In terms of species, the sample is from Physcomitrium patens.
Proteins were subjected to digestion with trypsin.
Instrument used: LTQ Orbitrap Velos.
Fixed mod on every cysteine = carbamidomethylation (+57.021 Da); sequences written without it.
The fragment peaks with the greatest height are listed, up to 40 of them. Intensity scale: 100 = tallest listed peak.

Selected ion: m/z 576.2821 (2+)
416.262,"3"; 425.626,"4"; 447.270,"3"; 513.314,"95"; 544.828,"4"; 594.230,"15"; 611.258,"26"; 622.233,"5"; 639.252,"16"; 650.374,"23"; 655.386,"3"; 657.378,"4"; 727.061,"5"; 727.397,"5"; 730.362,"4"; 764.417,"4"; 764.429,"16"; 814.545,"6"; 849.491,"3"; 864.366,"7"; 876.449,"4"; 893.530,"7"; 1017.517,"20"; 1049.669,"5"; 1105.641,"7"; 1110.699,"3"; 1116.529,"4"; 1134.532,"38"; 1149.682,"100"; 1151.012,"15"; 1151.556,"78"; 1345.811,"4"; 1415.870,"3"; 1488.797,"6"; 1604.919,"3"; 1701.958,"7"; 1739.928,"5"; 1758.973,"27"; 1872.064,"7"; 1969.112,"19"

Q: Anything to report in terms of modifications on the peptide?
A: Yes. The peptide carries the following: cyclisation to pyroglutamate on the N-terminus.

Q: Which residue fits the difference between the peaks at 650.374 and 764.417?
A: gap=114.043; residue=asparagine (N); residue mass=114.043

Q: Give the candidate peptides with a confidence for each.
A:
  [Gln->pyro-Glu]-QFENHPQIR (confidence 99%)

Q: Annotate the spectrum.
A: 416.262 is y3, 513.314 is y4, 611.258 is a5, 639.252 is b5, 650.374 is y5, 764.417 is y6, 864.366 is b7, 1151.556 is precursor

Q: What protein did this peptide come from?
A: starch synthase (LOC112284587, A0A2K1KCM7), residues 906 to 914 (not unique: other genes encoding it, 1).

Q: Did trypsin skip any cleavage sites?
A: Zero missed sites.

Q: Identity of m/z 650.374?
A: m/z 650.374: y5, the last 5 residues (HPQIR), charge 1+.

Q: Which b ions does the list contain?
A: b5 and b7.